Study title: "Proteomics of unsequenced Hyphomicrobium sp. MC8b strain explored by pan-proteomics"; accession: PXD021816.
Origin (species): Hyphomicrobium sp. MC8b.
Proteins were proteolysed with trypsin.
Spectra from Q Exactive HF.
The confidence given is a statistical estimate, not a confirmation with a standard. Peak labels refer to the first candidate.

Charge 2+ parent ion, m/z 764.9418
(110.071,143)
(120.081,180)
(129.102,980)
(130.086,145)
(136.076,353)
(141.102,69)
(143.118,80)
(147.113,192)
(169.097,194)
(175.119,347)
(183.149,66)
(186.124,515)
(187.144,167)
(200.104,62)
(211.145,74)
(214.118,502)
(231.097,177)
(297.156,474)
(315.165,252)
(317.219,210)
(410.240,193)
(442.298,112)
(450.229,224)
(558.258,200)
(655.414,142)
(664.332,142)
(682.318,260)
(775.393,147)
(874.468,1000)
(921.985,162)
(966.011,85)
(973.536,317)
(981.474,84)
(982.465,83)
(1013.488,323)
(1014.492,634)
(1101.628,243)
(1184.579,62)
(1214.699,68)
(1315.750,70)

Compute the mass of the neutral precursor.
The calculation (m/z − 1.00728) × 2 returns 1527.869 Da.

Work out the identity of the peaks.
874.468: y8; 129.102: y1-H2O; 186.124: a2; 214.118: b2; 297.156: b3-H2O; 973.536: y9; 315.165: b3; 1101.628: y10; 317.219: y3; 558.258: PLTMD internal; 410.240: b4-H2O; 147.113: y1; 130.086: y1-NH3; 664.332: y6; 655.414: b6; 442.298: VTIK internal; 211.145: PL internal; 1315.750: y12; 1214.699: y11; 183.149: PL-CO internal

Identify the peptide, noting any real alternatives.
NVTIKVPLTMDGLK
Assignment confidence: 99%